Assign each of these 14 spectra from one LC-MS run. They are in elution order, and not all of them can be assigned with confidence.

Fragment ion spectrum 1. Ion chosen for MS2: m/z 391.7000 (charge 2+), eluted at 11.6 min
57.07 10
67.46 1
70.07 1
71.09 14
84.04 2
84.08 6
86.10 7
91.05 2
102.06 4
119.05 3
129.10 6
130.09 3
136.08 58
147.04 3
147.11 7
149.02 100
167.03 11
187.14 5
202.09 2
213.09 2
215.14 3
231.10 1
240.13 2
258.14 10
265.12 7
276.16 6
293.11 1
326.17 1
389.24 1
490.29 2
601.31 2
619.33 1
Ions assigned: -
Best hit: unidentified

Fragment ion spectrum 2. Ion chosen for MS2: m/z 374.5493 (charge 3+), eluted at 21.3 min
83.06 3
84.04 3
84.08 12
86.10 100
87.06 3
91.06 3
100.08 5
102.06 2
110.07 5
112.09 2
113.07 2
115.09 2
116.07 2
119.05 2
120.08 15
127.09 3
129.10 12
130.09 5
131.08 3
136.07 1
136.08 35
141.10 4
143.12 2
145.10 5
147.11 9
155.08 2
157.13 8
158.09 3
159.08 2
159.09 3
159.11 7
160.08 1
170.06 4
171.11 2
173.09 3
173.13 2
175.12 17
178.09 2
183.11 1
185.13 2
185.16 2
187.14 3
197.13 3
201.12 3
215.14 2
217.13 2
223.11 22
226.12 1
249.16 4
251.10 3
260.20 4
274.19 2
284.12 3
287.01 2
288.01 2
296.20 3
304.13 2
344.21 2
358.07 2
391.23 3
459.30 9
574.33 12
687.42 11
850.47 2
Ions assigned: -
Best hit: none found

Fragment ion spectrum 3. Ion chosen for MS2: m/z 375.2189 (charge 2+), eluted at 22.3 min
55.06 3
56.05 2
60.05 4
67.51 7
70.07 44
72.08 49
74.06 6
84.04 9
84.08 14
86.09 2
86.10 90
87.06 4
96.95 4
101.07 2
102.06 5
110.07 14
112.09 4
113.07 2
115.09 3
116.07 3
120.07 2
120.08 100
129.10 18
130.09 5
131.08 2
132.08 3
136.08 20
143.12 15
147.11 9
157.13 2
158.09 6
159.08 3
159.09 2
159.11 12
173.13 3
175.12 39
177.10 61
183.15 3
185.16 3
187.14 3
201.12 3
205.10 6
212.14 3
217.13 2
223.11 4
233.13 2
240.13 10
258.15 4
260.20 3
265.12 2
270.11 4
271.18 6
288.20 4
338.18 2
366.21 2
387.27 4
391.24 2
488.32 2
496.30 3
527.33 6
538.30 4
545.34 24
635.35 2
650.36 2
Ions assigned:
- 175.12: y1 +R
- 288.20: y2 +I
- 387.27: y3 +V
- 488.32: y4 +T
- 545.34: y5 +G
- 205.10: b2 +GF
- 158.09: y1-17
- 271.18: y2-17
- 527.33: y5-18
- 177.10: a2
- 366.21: precursor-18^2
- 131.08: int GT-28
- 159.08: int GT
- 173.13: int TV-28
- 201.12: int TV
- 240.13: int GTV-18
- 258.15: int GTV
- 72.08: imm. V
- 74.06: imm. T
- 86.10: imm. L/I
- 112.09: imm. R-17
- 120.08: imm. F
Best hit: GFGTVIR 0.75

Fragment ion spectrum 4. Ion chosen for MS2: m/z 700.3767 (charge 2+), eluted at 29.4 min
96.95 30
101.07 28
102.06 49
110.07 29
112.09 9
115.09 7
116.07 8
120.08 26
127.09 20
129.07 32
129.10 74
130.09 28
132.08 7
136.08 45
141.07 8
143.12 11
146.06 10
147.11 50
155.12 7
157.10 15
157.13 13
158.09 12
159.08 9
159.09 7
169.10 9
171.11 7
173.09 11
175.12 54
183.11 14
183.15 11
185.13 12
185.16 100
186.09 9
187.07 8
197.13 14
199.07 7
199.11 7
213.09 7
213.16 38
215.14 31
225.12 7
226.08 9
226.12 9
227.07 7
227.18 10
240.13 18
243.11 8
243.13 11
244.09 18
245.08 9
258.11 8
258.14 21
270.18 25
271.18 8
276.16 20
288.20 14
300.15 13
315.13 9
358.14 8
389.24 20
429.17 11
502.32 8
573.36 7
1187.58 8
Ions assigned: -
Best hit: no peptide assigned

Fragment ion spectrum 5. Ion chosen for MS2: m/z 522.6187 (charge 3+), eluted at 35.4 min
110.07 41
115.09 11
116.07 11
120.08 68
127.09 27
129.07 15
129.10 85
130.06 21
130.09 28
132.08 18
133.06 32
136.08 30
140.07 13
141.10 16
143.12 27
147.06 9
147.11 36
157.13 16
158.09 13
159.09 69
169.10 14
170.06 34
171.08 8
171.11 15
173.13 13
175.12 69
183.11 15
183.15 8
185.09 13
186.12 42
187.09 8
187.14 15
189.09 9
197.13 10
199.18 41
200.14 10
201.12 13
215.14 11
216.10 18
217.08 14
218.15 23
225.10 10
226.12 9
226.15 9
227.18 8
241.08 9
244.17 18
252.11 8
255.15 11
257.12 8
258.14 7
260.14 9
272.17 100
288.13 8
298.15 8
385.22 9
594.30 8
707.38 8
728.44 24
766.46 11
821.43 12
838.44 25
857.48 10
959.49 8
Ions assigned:
- 147.11: y1 +K
- 218.15: y2 +A
- 227.18: b2 +IL
- 129.10: y1-18
- 130.09: y1-17
- 200.14: y2-18
- 201.12: y2-17
- 199.18: a2
- 120.08: imm. F
Best hit: ILTDSSLDKEFVAK 0.50

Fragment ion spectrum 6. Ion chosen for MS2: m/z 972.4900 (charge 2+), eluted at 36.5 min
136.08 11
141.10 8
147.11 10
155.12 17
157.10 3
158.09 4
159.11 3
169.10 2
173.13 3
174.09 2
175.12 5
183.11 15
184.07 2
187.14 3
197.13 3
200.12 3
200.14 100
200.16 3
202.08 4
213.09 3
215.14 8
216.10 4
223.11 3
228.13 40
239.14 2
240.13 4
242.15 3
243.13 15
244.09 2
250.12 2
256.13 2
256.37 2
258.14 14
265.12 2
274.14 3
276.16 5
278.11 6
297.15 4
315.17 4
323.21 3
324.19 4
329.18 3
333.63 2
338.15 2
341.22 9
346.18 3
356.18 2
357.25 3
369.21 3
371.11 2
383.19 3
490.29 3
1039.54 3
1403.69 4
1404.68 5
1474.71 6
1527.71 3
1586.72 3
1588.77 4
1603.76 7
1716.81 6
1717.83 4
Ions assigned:
- 147.11: y1 +K
- 276.16: y2 +E
- 490.29: y4 +TI
- 1039.54: y8
- 1403.69: y11 +SYN
- 1474.71: y12 +A
- 1603.76: y13 +E
- 228.13: b2 +NI
- 341.22: b3 +L
- 258.14: y2-18
- 1586.72: y13-17
- 323.21: b3-18
- 324.19: b3-17
- 200.14: a2
- 187.14: int TI-28
- 197.13: int TI-18
- 215.14: int TI
- 216.10: int NT
- 243.13: int LE
- 250.12: int YN-28
- 278.11: int YN
- 136.08: imm. Y
- 1404.68: y11 M+1
Best hit: NILEASYNTRYETIEK 0.95
Cleavages seen: 8 of 15

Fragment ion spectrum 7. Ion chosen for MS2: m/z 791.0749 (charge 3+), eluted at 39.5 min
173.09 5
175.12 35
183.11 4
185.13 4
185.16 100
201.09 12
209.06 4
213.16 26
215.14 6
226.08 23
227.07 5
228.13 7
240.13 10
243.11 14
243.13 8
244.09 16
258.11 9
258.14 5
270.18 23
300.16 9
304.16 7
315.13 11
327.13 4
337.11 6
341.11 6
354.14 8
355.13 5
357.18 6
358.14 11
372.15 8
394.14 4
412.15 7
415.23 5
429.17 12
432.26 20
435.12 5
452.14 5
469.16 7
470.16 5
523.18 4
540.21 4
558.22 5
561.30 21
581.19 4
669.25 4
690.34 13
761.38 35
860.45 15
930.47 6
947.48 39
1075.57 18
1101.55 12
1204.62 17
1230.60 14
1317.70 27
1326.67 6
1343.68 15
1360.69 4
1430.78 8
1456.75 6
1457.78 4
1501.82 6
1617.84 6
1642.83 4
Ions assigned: -
Best hit: unidentified

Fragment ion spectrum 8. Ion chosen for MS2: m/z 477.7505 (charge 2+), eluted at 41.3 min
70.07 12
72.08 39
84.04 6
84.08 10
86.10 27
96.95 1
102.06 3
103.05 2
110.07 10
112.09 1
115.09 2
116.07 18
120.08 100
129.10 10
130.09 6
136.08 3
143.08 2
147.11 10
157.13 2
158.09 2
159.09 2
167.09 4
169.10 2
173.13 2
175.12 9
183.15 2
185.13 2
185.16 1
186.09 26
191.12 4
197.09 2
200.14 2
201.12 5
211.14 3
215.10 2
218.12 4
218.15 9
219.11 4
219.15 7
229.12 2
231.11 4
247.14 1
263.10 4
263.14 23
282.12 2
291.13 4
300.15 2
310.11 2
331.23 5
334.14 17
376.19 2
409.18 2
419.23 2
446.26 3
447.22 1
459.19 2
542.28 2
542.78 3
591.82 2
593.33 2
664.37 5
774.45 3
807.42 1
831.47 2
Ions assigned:
- 147.11: y1 +K
- 218.15: y2 +A
- 446.26: y4 +VE
- 593.33: y5 +F
- 807.42: y7 +DV
- 263.10: b2 +FD
- 129.10: y1-18
- 130.09: y1-17
- 200.14: y2-18
- 201.12: y2-17
- 300.15: int VEA
- 376.19: int FVE
- 447.22: int FVEA
- 72.08: imm. V
- 84.04: imm. E-18
- 84.08: imm. K-17
- 102.06: imm. E
- 120.08: imm. F
Best hit: FDVFVEAK 0.85
Cleavages seen: 6 of 7

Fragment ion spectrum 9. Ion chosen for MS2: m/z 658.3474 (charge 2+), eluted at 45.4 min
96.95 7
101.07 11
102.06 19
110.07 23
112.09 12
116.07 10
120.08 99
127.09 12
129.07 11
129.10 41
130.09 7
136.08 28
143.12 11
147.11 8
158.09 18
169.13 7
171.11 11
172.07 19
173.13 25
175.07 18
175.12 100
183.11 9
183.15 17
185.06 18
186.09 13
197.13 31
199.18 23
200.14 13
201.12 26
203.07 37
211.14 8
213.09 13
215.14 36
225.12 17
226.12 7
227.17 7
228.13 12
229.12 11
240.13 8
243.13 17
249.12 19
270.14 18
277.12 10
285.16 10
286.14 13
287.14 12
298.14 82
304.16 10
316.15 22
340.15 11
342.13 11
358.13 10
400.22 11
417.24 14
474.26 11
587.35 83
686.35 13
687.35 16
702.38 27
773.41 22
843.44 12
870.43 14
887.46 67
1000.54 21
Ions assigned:
- 175.12: y1 +R
- 474.26: y4 +EAV
- 587.35: y5 +L
- 773.41: y7 +GE
- 887.46: y8 +N
- 1000.54: y9 +I
- 201.12: b2 +LS
- 316.15: b3 +D
- 158.09: y1-17
- 870.43: y8-17
- 183.11: b2-18
- 298.14: b3-18
- 173.13: a2
- 285.16: int ING
- 102.06: imm. E
- 112.09: imm. R-17
Best hit: LSDINGELEAVR 0.60; alternatively LSDNIGELEAVR 0.10
Two adjacent residues could be the other way round.

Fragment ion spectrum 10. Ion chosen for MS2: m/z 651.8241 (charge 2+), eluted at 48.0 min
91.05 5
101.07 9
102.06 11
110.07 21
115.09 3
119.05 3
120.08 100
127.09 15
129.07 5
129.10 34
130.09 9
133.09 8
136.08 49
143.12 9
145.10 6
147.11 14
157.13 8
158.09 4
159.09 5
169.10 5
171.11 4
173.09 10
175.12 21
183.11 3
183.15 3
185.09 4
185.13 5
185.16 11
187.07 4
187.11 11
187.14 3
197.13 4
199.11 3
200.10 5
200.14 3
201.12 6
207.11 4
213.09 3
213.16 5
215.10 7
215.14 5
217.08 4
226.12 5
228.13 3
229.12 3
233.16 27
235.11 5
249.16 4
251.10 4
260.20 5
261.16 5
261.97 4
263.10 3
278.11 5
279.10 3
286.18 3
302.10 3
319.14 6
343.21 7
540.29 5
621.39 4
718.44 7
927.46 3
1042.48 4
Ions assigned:
- 147.11: y1 +K
- 260.20: y2 +I
- 927.46: y8
- 1042.48: y9 +D
- 261.16: b2 +IF
- 129.10: y1-18
- 130.09: y1-17
- 233.16: a2
- 302.10: int DGE
- 319.14: int GFN
- 102.06: imm. E
- 120.08: imm. F
- 136.08: imm. Y
Best hit: IFDGEGFNYIK 0.40

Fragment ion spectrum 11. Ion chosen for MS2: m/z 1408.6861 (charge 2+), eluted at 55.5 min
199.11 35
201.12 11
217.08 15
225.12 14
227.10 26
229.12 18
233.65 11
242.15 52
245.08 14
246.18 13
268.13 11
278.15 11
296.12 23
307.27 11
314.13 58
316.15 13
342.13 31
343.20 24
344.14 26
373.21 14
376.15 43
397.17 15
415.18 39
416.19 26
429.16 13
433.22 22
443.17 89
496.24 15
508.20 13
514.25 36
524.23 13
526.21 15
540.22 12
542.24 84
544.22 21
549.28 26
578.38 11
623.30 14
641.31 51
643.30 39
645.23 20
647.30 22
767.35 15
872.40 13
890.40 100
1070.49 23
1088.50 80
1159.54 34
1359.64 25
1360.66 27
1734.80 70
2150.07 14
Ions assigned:
- 246.18: y2 +VK
- 549.28: y5 +SSE
- 890.40: y8 +PED
- 1088.50: y10 +PT
- 1159.54: y11 +A
- 1359.64: y13 +SL
- 1734.80: y16 +PYD
- 242.15: b2 +IQ
- 343.20: b3 +T
- 872.40: y8-18
- 1070.49: y10-18
- 225.12: b2-17
- 767.35: b7-18
- 296.12: int PTD-18
- 314.13: int PTD
- 316.15: int DSL
- 342.13: int PED
- 344.14: int DEV
- 376.15: int PYD
- 415.18: int TPTD
- 429.16: int PEDS
- 443.17: int PTDE
- 540.22: int PTPED
- 542.24: int PTDEV
- 645.23: int PEDSSE
- 647.30: int PYDSLA
Best hit: IQTPTDEVVVPYDSLAPTPEDSSEVK 0.90
Cleavages seen: 9 of 25

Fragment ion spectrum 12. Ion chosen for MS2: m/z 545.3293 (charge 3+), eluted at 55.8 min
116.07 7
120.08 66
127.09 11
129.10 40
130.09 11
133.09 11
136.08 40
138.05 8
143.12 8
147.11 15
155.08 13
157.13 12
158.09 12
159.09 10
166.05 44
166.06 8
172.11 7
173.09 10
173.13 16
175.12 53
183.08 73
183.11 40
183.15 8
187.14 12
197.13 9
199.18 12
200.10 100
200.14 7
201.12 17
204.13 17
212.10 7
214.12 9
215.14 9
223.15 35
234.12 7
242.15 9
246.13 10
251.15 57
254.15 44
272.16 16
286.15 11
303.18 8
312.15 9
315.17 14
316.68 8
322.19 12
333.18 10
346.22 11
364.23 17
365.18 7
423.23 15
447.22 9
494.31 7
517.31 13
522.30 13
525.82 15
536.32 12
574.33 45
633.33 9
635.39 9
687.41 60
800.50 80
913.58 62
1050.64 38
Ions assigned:
- 175.12: y1 +R
- 303.18: y2 +Q
- 517.31: y4 +TL
- 574.33: y5 +G
- 687.41: y6 +I
- 800.50: y7 +I
- 913.58: y8 +L
- 1050.64: y9 +H
- 525.82: y9^2
- 200.10: b2 +AQ
- 158.09: y1-17
- 286.15: y2-17
- 183.08: b2-17
- 172.11: a2
- 155.08: int TA-18
- 173.09: int TA
- 173.13: int VT-28
- 183.11: int VT-18
- 187.14: int TL-28
- 197.13: int TL-18
- 201.12: int VT
- 215.14: int TL
- 223.15: int IH-28
- 242.15: int LQ
- 251.15: int IH
- 254.15: int VTA-18
- 272.16: int VTA
- 322.19: int AIH
- 364.23: int IHL
- 423.23: int TAIH
Best hit: AQVTAIHLIIGTLQR 0.99
Cleavages seen: 9 of 14

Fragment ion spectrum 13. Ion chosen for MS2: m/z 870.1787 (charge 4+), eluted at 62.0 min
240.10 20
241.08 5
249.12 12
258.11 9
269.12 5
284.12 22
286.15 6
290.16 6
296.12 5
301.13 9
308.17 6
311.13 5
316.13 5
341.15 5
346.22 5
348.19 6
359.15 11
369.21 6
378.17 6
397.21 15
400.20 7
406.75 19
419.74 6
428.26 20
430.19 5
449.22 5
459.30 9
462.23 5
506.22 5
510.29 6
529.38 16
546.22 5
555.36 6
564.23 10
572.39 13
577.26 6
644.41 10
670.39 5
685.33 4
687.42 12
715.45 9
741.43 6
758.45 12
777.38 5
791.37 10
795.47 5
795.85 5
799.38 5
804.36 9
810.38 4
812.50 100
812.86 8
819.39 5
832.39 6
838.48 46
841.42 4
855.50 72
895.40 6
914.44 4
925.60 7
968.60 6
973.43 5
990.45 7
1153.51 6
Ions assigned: -
Best hit: no confident match

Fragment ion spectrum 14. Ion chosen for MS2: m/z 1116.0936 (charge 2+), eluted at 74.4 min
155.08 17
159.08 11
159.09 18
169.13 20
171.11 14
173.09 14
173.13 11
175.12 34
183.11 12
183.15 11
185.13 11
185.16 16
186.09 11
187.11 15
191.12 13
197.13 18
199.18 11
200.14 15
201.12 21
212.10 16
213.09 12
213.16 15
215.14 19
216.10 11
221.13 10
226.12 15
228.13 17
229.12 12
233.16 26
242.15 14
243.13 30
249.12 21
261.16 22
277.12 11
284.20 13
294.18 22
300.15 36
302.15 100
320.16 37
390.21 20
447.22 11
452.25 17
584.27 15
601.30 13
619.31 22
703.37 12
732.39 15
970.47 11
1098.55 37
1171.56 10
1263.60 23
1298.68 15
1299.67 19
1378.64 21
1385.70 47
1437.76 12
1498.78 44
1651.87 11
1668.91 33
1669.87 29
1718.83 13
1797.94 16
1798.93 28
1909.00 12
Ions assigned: -
Best hit: no reliable match

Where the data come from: The protease used was trypsin. Spectra were acquired by HCD fragmentation.